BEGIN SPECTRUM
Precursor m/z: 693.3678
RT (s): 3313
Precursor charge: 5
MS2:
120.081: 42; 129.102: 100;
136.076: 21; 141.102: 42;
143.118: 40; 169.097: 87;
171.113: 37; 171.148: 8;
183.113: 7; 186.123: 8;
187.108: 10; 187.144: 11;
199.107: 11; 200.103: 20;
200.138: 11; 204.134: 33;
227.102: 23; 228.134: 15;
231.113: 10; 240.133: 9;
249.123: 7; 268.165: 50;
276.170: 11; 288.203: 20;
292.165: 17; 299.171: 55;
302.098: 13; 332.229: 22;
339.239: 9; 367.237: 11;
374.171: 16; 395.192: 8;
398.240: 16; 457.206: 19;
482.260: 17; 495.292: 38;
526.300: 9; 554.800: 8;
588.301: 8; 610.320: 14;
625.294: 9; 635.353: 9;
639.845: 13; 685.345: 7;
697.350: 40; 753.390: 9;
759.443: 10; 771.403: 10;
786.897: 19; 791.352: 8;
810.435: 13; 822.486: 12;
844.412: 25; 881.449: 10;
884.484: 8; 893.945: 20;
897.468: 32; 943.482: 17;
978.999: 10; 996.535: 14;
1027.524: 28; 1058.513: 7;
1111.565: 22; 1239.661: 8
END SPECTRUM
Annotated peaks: 120.081 is imm F, 129.102 is y1-H2O, 136.076 is imm Y, 141.102 is int. PA-CO, 143.118 is a2, 169.097 is int. PA, 171.113 is b2, 186.123 is y2-H2O, 187.108 is y2-NH3, 199.107 is int. PE-CO, 200.103 is int. AQ, 200.138 is int. QV-CO, 204.134 is y2, 227.102 is int. PE, 228.134 is int. QV, 231.113 is int. FT-H2O, 249.123 is int. FT, 268.165 is int. PAV, 276.170 is int. FK, 292.165 is int. YK, 299.171 is b3, 302.098 is int. DGE, 332.229 is y3, 367.237 is int. PAVV, 374.171 is int. PEF, 395.192 is int. PAPE, 398.240 is b4, 482.260 is int. PAVVD, 495.292 is y4, 526.300 is b5, 588.301 is int. PEFTL, 610.320 is y5, 639.845 is b12-H2O++, 697.350 is y6, 786.897 is y14++, 810.435 is y7, 822.486 is b8, 844.412 is y15++, 893.945 is y16++, 897.468 is y8, 943.482 is y17++, 978.999 is y18++, 996.535 is y9, 1027.524 is y19++, 1111.565 is y10, 1239.661 is y11
Best hit: VAQVQKPAPEFTLPAVVDGEFKDVSLSDYKGK
Match confidence: near certain, 99%
Competing matches: nothing close
Theoretical neutral mass: 3461.8082 Da | Error: -1.6 ppm | Matched intensity: 86% | Bond coverage: 21 of 31 | Observed mass: 3461.803 Da

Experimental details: Enzymatic digestion was performed using trypsin. Spectra were acquired by HCD fragmentation; the instrument was Q Exactive.